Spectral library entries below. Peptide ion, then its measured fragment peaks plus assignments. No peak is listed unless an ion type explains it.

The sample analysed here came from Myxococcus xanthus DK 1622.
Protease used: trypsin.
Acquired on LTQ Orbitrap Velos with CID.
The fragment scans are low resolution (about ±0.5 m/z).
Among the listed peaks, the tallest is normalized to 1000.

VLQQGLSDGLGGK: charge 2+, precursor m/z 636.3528
{213.07, 69} b2
{261.11, 170} y3
{341.23, 95} b3
{374.32, 44} y4
{402.30, 42} y9^2
{431.29, 214} y5
{432.23, 60} y5+i
{469.41, 179} b4
{509.21, 103} b5-NH3
{521.37, 305} y11-H2O^2
{530.44, 550} y11^2
{546.30, 163} y6
{547.21, 75} y6+i
{587.05, 100} y12^2
{621.44, 51} b6-H2O
{627.27, 1000} parent-H2O^2
{746.45, 90} y8
{747.36, 42} y8+i
{803.52, 553} y9
{804.48, 243} y9+i
{913.48, 40} y10-H2O
{914.54, 117} y10-NH3
{915.57, 56} y10-NH3+i
{931.51, 450} y10
{932.61, 180} y10+i
{993.70, 52} b10-H2O
{1011.64, 112} b10
{1012.68, 49} b10+i
{1042.61, 65} y11-NH3
{1059.55, 171} y11
{1060.63, 66} y11+i
Certainty: 0.99